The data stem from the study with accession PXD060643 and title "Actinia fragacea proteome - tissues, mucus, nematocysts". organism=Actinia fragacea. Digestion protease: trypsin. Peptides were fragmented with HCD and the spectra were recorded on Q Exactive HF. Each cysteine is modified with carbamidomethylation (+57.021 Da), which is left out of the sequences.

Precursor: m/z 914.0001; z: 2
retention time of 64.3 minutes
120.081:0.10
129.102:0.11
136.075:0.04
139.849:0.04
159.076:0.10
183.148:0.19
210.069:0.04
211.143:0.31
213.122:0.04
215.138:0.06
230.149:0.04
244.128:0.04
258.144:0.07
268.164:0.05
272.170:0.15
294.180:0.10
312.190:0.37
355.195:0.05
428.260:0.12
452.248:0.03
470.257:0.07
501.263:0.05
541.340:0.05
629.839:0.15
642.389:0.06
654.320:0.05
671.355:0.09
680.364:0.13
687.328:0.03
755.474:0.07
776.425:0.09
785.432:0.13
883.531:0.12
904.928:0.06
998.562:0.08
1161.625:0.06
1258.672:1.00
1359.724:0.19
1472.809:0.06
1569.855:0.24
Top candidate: SAVPLTPYDQLTIGVPR
How sure: confident, 99%
Modifications: none | Molecular formula: C83H135N21O25 | Error: -4.5 ppm | Matched intensity: 87% | Precursor neutral mass: 1825.986 Da | Residues whose order the peaks leave open: S1-A2, G14-V15, P16-R17
Assignments:
120.081:0.10 <unknown>
129.102:0.11 <unknown>
136.075:0.04 <imm Y>
139.849:0.04 <unknown>
159.076:0.10 <b2>
183.148:0.19 <int(PL-CO)>
210.069:0.04 <unknown>
211.143:0.31 <int(PL)>
213.122:0.04 <unknown>
215.138:0.06 <int(LT)>
230.149:0.04 <a3>
244.128:0.04 <unknown>
258.144:0.07 <b3>
268.164:0.05 <int(AVP)>
272.170:0.15 <y2>
294.180:0.10 <int(PLT-H2O)>
312.190:0.37 <int(PLT)>
355.195:0.05 <b4>
428.260:0.12 <y4>
452.248:0.03 <unknown>
470.257:0.07 <unknown>
501.263:0.05 <unknown>
541.340:0.05 <y5>
629.839:0.15 <y11++>
642.389:0.06 <y6>
654.320:0.05 <unknown>
671.355:0.09 <y12-H2O++>
680.364:0.13 <y12++>
687.328:0.03 <int(PLTPYD)>
755.474:0.07 <y7>
776.425:0.09 <y14-H2O++>
785.432:0.13 <y14++>
883.531:0.12 <y8>
904.928:0.06 <unknown>
998.562:0.08 <y9>
1161.625:0.06 <y10>
1258.672:1.00 <y11>
1359.724:0.19 <y12>
1472.809:0.06 <y13>
1569.855:0.24 <y14>